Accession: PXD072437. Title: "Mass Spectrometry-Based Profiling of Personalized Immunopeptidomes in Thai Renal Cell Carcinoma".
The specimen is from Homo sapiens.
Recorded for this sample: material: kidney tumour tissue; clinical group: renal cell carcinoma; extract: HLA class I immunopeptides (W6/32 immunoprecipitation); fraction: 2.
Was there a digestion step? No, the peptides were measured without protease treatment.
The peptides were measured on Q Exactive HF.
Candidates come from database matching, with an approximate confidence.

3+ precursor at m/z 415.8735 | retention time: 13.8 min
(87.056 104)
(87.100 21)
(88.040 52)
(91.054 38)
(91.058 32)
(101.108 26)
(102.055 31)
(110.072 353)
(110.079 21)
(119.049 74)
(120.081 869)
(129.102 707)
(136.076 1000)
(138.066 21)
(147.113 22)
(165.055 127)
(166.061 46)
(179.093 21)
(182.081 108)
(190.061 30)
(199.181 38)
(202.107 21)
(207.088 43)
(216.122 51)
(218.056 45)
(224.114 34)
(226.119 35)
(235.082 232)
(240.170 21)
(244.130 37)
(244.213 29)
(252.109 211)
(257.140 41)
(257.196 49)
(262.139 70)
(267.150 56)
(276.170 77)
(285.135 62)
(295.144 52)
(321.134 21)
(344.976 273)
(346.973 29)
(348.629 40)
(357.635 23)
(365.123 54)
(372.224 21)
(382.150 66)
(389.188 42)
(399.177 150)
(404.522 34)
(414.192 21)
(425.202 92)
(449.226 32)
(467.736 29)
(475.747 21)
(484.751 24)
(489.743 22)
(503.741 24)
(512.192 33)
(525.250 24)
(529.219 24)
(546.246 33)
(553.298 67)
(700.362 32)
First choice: NHFFFKKDY - 0.99
Formula: C62H80N14O14 | Mass error: +0.7 ppm | Intensity explained: 63% | Bond coverage: 6 of 8 | From protein: RNA polymerase-associated protein CTR9 homolog (CTR9, Q6PD62) | Precursor neutral mass: 1244.599 Da
Annotation: 87.06 a1, 88.04 Imm-D, 101.11 Imm-K, 110.07 Imm-H, 120.08 Imm-F, 136.08 Imm-Y, 182.08 y1, 224.11 a2, 235.08 b2-NH3, 244.13 internal KD, 252.11 b2, 257.14 internal HF-CO, 257.20 internal KK, 267.15 internal FF-CO, 276.17 internal FK, 285.14 internal HF, 295.14 internal FF, 372.22 internal KKD, 382.15 b3-NH3, 399.18 b3, 425.20 y3, 529.22 b4-NH3, 546.25 b4, 553.30 y4, 700.36 y5